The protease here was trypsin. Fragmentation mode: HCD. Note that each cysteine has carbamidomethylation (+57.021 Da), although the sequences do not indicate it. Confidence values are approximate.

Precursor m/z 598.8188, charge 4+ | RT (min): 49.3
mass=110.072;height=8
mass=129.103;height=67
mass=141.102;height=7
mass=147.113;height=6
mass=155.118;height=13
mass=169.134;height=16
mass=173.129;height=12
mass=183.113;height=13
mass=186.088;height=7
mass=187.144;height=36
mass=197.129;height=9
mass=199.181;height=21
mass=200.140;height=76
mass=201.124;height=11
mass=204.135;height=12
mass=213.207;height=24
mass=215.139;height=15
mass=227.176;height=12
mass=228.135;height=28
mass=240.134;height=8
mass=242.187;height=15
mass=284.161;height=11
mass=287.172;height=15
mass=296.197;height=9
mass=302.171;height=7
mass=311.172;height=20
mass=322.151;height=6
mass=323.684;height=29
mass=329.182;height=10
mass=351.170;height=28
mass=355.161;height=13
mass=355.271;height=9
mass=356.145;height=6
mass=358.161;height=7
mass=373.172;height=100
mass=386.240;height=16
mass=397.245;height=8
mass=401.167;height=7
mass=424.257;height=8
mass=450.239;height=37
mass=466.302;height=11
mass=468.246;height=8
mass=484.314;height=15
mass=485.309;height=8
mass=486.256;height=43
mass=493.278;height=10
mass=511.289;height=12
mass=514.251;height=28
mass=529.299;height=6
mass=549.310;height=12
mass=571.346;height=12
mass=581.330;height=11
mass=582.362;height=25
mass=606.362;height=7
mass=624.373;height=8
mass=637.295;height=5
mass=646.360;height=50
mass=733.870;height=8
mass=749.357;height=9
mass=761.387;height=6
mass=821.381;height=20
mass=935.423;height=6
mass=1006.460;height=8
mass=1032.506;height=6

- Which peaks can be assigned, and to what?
  110.072 imm. H, 129.103 y1-H2O, 147.113 y1, 200.140 a2, 204.135 y2, 228.135 b2, 284.161 TLS-H2O internal, 287.172 y3-CH4SO, 296.197 PVV internal, 302.171 TLS internal, 311.172 b3-H2O, 322.151 PSH internal, 323.684 y6++, 329.182 b3, 351.170 y3, 355.161 AADP internal, 386.240 y4-CH4SO, 424.257 b4-H2O, 450.239 y4, 485.309 y5-CH4SO, 511.289 b5-H2O, 529.299 b5, 549.310 y5, 582.362 y6-CH4SO, 624.373 b6-H2O, 646.360 y6, 733.870 y14++, 761.387 y7, 1032.506 y10

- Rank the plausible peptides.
  NITLSLVANPSHLEAADPVVM(+15.99)GK
Reliability: 0.99